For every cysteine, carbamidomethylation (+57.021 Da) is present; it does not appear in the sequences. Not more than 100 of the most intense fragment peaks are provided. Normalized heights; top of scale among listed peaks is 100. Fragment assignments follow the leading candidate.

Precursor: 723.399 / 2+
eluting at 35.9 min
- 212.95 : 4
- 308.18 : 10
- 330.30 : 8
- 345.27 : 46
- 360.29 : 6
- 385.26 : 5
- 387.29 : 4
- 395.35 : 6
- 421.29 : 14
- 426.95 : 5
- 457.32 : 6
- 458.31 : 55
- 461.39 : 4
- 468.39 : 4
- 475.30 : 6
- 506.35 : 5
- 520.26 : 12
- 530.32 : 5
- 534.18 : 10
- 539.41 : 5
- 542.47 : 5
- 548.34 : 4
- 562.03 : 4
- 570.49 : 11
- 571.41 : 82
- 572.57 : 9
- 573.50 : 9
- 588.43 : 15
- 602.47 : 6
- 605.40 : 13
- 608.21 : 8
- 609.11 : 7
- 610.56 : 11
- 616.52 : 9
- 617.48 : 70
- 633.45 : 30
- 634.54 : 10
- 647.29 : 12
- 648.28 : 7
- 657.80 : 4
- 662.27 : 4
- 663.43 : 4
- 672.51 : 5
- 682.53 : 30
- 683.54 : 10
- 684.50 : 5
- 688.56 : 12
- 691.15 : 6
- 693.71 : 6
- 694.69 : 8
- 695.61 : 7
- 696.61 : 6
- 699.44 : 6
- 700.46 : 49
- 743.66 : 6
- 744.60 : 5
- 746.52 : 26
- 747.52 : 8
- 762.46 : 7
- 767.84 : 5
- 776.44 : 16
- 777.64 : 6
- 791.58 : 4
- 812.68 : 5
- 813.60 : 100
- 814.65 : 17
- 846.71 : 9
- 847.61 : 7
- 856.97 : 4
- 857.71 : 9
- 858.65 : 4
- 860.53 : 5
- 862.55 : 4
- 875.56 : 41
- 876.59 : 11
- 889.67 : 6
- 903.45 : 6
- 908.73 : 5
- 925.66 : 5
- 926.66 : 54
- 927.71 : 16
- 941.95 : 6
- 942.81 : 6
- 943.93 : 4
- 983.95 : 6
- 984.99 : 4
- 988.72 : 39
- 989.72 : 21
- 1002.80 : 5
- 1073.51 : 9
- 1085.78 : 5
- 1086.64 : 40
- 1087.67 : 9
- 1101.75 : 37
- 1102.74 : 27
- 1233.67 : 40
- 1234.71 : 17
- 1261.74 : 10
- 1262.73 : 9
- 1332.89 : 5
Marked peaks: y2 +CR(+10) (345.27) | y3 +L (458.31) | y4 +L (571.41) | y5 +E (700.46) | y6 +L (813.60) | y7 +L (926.66) | y8 +C (1086.64) | y9 +F (1233.67) | y9++ (617.48) | y10 +V (1332.89) | b3 +LVF (360.29) | b4 +C (520.26) | b5 +L (633.45) | b6 +L (746.52) | b7 +E (875.56) | b8 +L (988.72) | b9 +L (1101.75) | b10 +C (1261.74) | y5-H2O (682.53) | a5 (605.40) | y4 13C (572.57) | b5 13C (634.54) | y5-H2O 13C (683.54) | b6 13C (747.52) | y6 13C (814.65) | b7 13C (876.59) | y7 13C (927.71) | b8 13C (989.72) | y8 13C (1087.67) | b9 13C (1102.74) | y9 13C (1234.71) | b10 13C (1262.73)
Matches: {"LVFCLLELLCR(+10)": "near certain, 99%"}
Modifications: a heavy SILAC label on R11
Theoretical neutral mass: 1444.7810 Da
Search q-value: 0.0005
Source protein: Gem-associated protein 5 (Gemin5, Q8BX17)
Position in protein: 1118-1128
Protein's organism: Mus musculus
Precursor neutral mass: 1444.783 Da
Order not shown by the fragments: none

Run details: Sample: Mus musculus. FLAG immunoprecipitation, SDS elution, SDS-PAGE with 5-7 gel slices per lane, trypsin digestion; nano reverse-phase C18 LC, LTQ-Orbitrap Velos with CID; SILAC light versus heavy (Lys6 or Lys8/Arg10) label swap. Proteolytic enzyme: trypsin. Spectra from LTQ Orbitrap Velos, fragmentation method CID. Expect fragment mass errors of up to 0.5 m/z.